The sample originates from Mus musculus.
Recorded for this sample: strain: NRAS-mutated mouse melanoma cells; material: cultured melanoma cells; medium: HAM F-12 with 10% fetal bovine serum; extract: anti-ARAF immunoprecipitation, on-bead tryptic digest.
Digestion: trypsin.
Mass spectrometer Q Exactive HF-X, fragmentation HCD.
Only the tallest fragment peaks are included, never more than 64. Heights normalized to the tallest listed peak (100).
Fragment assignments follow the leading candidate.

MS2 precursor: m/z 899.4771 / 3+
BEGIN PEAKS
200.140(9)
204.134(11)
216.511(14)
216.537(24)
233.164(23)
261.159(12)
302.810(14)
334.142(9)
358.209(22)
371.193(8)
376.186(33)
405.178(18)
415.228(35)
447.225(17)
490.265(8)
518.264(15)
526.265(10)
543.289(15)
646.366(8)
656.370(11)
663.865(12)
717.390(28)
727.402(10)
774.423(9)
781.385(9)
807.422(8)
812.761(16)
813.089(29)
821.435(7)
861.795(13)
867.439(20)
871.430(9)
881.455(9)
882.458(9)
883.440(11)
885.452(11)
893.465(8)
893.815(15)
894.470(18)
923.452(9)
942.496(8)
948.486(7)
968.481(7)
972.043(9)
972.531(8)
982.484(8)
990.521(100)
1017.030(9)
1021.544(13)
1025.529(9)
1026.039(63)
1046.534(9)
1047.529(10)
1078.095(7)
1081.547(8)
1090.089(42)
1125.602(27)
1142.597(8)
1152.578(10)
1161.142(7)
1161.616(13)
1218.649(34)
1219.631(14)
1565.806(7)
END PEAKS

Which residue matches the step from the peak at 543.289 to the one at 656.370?
Subtraction gives 113.081, which matches the residue mass of leucine or isoleucine (L/I) (113.084).

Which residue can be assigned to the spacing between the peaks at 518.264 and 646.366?
The difference is 128.102, which corresponds to lysine (K), residue mass 128.095.

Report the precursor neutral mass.
By the relation M = (m/z − 1.00728) × 3, M is 2695.409 Da.

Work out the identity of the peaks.
204.134	y2
358.209	y4
415.228	y5
543.289	y6
656.370	y7
727.402	y8
663.865	y13^2+
821.435	y15^2+
990.521	y18^2+
1026.039	y19^2+
1090.089	y20^2+
1125.602	y21^2+
1161.142	y22^2+
774.423	y22^3+
812.761	y23^3+
261.159	b2
376.186	b3
447.225	b4
518.264	b5
646.366	b6
717.390	b7
885.452	b15^2+
1218.649	b22^2+
526.265	y6-NH3
1017.030	y19-H2O^2+
1161.616	b21-NH3^2+
233.164	a2
490.265	a5
893.465	prec-H2O^3+
893.815	prec-NH3^3+
200.140	int(AK)
334.142	int(FDA)
405.178	int(FDAA)
813.089	y23^3+ isotope

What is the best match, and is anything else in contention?
IFDAAKAPIQWEERNVTAIQGPGGK - 0.99